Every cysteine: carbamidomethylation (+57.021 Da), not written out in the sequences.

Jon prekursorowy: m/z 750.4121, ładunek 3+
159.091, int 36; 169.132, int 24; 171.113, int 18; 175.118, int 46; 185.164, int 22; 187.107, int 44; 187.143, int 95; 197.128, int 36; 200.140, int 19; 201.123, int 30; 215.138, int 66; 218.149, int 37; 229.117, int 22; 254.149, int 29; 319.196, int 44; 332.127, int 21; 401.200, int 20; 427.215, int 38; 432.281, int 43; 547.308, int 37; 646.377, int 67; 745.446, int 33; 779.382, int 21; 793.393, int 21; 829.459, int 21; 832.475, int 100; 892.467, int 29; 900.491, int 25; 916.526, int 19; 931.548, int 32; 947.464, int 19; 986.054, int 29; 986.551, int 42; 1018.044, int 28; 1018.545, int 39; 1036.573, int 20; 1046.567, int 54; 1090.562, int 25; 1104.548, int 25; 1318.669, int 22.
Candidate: ITGM(+15.99)AFRVPTIDVSVVDLTAK - very strong, 99%
Modifications: oxidation on M4
Elemental formula: C100H169N25O31S
Mass error: +0.3 ppm
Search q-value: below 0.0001
Taxon: Phaeodactylum tricornutum
Measured neutral mass: 2248.214 Da
Identified fragments: internal VS 187.107, a2 187.143, b2-H2O 197.128, y2-H2O 200.140, y2-NH3 201.123, b2 215.138, y2 218.149, internal ID 229.117, b3-H2O 254.149, y3 319.196, internal DVSV 401.200, internal PTID 427.215, y4 432.281, y5 547.308, y6 646.377, y7 745.446, b7 793.393, y8 832.475, b8 892.467, y9 931.548, y19++ 1018.044, y19++ 13C 1018.545, y10 1046.567, b10 1090.562, b12 1318.669

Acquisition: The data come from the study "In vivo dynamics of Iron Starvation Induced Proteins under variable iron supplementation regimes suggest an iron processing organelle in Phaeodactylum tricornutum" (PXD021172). The specimen is from Phaeodactylum tricornutum. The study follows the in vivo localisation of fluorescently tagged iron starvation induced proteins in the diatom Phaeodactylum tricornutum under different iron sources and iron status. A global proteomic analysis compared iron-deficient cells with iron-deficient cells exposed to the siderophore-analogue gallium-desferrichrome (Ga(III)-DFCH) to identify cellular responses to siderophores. Experimental condition: material: cells. The proteins had been digested by trypsin. The instrument used was Q Exactive Plus.